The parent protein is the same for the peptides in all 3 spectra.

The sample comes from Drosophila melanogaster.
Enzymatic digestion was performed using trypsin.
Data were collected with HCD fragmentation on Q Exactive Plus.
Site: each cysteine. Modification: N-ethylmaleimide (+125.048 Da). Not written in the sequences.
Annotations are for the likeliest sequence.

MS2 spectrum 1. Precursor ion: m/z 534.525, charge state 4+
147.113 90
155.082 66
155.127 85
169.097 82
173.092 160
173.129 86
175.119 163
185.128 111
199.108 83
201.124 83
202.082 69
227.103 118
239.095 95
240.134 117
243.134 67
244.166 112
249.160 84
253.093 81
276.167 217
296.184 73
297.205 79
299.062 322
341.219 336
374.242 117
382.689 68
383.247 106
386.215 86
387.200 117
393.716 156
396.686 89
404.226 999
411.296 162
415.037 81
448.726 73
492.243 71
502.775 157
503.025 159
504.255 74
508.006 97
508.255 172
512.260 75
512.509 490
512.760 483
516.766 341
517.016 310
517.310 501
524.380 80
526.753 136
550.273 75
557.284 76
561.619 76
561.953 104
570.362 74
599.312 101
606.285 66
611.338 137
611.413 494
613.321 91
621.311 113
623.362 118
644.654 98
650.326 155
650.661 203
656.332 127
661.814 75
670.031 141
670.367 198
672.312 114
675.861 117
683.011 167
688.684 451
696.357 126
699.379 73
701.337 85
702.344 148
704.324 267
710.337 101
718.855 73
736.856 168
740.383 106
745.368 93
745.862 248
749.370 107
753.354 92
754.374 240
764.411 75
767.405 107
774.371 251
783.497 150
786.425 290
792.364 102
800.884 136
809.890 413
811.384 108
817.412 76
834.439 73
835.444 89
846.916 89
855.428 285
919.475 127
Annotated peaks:
404.226	y3
517.310	y4
688.684	y17+++
809.890	b14++
516.766	y17++++
517.016	y17++++ isotope
855.428	y14++
745.862	b13++
276.167	y2
736.856	b13-H2O++
175.119	y1
702.344	b12++
611.338	y10++
800.884	b14-H2O++
919.475	y15++
656.332	b6
387.200	y3-NH3
675.861	y11++
740.383	y12++
613.321	y15+++
846.916	y14-NH3++
386.215	y3-H2O
169.097	b2
492.243	internal-YSQI
Likeliest peptide: APEKTEEELRGYSQIQTR - 0.99

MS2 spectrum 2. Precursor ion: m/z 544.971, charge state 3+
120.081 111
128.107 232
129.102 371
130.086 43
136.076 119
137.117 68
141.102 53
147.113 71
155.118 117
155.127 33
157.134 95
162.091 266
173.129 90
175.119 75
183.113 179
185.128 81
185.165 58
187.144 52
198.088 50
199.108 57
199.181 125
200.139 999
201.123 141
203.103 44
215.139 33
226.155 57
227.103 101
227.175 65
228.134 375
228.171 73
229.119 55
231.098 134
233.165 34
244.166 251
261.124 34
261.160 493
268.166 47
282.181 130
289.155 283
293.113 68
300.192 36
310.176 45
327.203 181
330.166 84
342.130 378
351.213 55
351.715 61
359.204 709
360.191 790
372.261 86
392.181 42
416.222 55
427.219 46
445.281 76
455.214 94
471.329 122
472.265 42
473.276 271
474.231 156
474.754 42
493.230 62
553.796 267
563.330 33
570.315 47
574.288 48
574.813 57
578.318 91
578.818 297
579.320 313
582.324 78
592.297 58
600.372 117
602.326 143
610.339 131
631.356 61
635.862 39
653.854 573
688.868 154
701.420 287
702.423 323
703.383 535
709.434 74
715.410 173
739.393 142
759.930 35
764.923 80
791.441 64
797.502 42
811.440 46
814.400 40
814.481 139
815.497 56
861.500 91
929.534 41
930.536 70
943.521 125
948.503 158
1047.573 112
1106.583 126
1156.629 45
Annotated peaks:
200.139	a2
359.204	y3
653.854	y11++
703.383	y12++
228.134	b2
553.796	y9++
327.203	b3
715.410	y6
474.231	y4
602.326	y5
814.481	y7
610.339	y10++
282.181	internal-LVS-H2O
1106.583	y9
943.521	y8
136.076	immonium Y
175.119	y1
493.230	internal-SIYE
310.176	b3-NH3
472.265	y8++
392.181	internal-YEV
300.192	internal-LVS
759.930	y13++
Likeliest peptide: NLVSIYEVLKDPSR - 0.99

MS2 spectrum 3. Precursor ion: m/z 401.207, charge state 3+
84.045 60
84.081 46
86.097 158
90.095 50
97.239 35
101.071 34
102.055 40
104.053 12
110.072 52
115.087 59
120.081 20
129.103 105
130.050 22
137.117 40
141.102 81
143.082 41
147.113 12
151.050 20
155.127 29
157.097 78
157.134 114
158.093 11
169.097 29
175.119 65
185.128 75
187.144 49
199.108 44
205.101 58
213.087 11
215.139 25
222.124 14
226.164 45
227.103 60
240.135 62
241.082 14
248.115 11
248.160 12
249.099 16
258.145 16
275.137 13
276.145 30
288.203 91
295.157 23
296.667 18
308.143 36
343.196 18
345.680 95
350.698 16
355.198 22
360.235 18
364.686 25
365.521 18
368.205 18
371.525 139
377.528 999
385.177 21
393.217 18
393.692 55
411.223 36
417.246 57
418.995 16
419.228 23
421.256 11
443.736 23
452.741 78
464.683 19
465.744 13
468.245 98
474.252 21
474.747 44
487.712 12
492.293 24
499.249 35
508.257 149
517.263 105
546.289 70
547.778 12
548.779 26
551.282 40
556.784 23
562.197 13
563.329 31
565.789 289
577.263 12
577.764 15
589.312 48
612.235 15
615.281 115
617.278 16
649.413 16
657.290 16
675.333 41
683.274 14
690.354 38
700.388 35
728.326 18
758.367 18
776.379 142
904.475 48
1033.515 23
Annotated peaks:
377.528	y9+++
565.789	y9++
86.097	immonium L/I
508.257	y8-H2O++
776.379	y6
517.263	y8++
288.203	y2
141.102	a2
452.741	y7++
546.289	y4
175.119	y1
84.045	immonium E-H2O
417.246	y3
904.475	y7
84.081	immonium K-NH3
675.333	y5
102.055	immonium E
169.097	b2
556.784	y9-H2O++
443.736	y7-H2O++
1033.515	y8
355.198	internal-PEK
758.367	y6-H2O
158.093	y1-NH3
Likeliest peptide: APEKTEEELR - 0.99
Further peaks fit a co-eluting peptide: TMQHHAAVFR, charge 3, m/z 399.87; its peaks: y3 421.256, y4 492.293, y5 563.329, y6 700.388

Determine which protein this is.
GH07340p (Dmel\CG7556, Q9VWL4).

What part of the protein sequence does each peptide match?
NLVSIYEVLKDPSR (83-96), APEKTEEELR (265-274), APEKTEEELRGYSQIQTR (265-282).

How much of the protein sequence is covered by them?
6% (32 of 522 residues).